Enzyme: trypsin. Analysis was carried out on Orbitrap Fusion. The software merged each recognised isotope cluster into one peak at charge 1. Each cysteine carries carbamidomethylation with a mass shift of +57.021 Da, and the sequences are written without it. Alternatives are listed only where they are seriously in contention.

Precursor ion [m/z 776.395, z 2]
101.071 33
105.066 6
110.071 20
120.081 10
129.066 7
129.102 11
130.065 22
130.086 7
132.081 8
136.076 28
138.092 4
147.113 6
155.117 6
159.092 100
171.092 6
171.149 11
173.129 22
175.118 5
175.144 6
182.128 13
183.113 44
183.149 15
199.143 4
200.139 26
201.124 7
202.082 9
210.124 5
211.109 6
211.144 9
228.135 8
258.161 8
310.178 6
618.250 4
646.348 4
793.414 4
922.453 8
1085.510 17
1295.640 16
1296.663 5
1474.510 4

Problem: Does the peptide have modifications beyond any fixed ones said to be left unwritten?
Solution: None to report.

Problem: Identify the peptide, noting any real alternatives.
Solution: AGQPIYEFSAALER
Confidence in the match: 0.99
Close rivals: none close

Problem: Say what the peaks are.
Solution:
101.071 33 a_2
105.066 6 n/a
110.071 20 n/a
120.081 10 imm. F
129.066 7 b_2
129.102 11 n/a
130.065 22 n/a
130.086 7 n/a
132.081 8 n/a
136.076 28 imm. Y
138.092 4 n/a
147.113 6 n/a
155.117 6 n/a
159.092 100 n/a
171.092 6 n/a
171.149 11 n/a
173.129 22 n/a
175.118 5 y_1
175.144 6 n/a
182.128 13 n/a
183.113 44 n/a
183.149 15 n/a
199.143 4 n/a
200.139 26 n/a
201.124 7 n/a
202.082 9 n/a
210.124 5 n/a
211.109 6 n/a
211.144 9 n/a
228.135 8 n/a
258.161 8 n/a
310.178 6 n/a
618.250 4 n/a
646.348 4 y_6
793.414 4 y_7
922.453 8 y_8
1085.510 17 y_9
1295.640 16 y_11
1296.663 5 n/a
1474.510 4 n/a

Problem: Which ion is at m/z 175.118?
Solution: The m/z 175.118 peak is y_1, meaning the last residue (R), charge 1+.

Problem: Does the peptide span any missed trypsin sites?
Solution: None present.